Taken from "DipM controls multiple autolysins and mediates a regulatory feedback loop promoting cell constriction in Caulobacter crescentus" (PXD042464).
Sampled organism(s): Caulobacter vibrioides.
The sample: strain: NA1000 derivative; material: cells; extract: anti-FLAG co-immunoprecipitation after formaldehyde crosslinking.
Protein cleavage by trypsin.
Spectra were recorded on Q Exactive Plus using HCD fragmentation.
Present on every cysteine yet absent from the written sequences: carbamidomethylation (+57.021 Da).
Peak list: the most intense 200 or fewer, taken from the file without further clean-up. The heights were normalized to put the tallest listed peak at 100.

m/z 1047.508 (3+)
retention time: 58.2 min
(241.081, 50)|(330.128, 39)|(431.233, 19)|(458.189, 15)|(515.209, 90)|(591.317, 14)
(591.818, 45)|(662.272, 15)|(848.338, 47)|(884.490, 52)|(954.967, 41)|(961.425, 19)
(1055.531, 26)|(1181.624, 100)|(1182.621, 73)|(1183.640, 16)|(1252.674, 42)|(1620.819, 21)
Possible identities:
1. (+42.01)-TDAQGFDALASLSSNPEAAAPAEPKIDAQGR - highly likely
Chemical formula: C133H210N38O50; Theoretical neutral mass: 3139.5058 Da; Bonds covered: 12 of 30; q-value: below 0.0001; Organism: Caulobacter vibrioides
Ion assignments: 431.233 y4, 884.490 y8, 1181.624 y11, 591.317 y11^2+, 1252.674 y12, 1620.819 y16, 954.967 y19^2+, 330.128 b3, 458.189 b4, 515.209 b5, 662.272 b6, 848.338 b8, 961.425 b9, 241.081 b2-18, 1182.621 y11 isotope